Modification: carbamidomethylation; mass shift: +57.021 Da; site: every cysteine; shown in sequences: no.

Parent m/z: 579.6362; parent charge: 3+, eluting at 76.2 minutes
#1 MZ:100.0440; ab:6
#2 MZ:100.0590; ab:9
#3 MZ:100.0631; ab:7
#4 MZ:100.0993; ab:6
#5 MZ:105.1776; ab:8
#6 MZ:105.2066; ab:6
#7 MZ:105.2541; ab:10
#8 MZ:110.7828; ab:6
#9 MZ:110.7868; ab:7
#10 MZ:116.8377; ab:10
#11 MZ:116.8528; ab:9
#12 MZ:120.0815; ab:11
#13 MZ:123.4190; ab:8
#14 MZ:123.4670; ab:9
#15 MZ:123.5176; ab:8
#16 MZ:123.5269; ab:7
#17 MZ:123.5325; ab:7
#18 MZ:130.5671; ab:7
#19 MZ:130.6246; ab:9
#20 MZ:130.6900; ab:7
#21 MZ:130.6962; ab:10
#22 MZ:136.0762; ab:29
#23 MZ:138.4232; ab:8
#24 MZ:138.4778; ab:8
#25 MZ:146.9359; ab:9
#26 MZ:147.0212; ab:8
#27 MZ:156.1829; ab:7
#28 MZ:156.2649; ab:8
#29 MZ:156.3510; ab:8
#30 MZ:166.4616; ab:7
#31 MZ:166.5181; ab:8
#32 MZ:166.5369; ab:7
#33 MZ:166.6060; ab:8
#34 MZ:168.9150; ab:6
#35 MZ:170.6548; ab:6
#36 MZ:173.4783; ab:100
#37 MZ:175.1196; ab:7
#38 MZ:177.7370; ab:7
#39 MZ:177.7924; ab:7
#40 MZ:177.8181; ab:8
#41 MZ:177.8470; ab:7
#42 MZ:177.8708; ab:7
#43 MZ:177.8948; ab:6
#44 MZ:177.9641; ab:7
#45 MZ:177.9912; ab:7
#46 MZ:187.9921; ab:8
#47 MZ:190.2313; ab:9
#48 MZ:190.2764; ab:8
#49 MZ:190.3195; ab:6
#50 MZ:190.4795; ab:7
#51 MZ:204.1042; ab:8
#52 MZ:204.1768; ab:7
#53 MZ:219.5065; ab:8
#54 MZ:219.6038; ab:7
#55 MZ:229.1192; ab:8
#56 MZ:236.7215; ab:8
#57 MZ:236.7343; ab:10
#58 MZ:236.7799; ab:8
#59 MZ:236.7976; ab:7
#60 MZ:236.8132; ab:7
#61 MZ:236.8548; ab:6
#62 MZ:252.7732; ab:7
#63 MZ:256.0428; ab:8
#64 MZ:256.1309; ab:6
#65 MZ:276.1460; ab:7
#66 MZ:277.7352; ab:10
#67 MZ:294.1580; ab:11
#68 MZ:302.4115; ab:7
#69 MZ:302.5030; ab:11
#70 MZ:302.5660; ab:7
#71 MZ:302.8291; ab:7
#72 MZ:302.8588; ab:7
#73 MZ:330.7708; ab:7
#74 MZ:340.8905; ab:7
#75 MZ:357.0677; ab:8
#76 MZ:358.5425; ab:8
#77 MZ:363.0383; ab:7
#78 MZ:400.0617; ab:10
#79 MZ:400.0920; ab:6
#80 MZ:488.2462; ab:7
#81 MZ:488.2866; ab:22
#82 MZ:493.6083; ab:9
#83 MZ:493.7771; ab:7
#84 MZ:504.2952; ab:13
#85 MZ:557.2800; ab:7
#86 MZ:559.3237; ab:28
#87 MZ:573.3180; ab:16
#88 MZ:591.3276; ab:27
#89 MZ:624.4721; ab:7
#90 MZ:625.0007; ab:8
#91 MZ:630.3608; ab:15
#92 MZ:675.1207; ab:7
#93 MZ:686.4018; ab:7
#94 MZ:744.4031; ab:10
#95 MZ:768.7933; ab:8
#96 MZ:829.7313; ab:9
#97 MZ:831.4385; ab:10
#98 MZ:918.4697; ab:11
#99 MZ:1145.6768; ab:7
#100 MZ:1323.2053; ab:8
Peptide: HGVPLSIDSSNAAAIER (0.99)
Modifications: none; Calculated monoisotopic mass: 1735.8853 Da; Intensity explained: 20%; Bond coverage: 10 of 16; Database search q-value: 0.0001; Protein match: Methionine synthase (DVU_1585, Q72BP9); Species: Nitratidesulfovibrio vulgaris; Order taken from the database: H1-V3, P4-L5, I7-D8, A14-E16
Assigned peaks: y5 = 559.32 | b6 = 591.33 | y4 = 488.29 | b6-H2O = 573.32 | y6 = 630.36 | b5 = 504.30 | b3 = 294.16 | y9 = 918.47 | y7 = 744.40 | y8 = 831.44 | b10-H2O(2+) = 488.25 | b7-H2O = 686.40 | b3-H2O = 276.15 | y1 = 175.12

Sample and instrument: The specimen is from Nitratidesulfovibrio vulgaris str. Hildenborough. Sample conditions: strain: Hildenborough DSM 644; material: whole cell pellet; treatment: no sulfamethoxazole; dose: 0 µM; medium: hydrogen, acetate, sulfate; time: day 31, late stationary phase; extract: tryptic digest of crude extract. The enzyme used for digestion was trypsin. MS/MS on Orbitrap Fusion, fragmentation by HCD.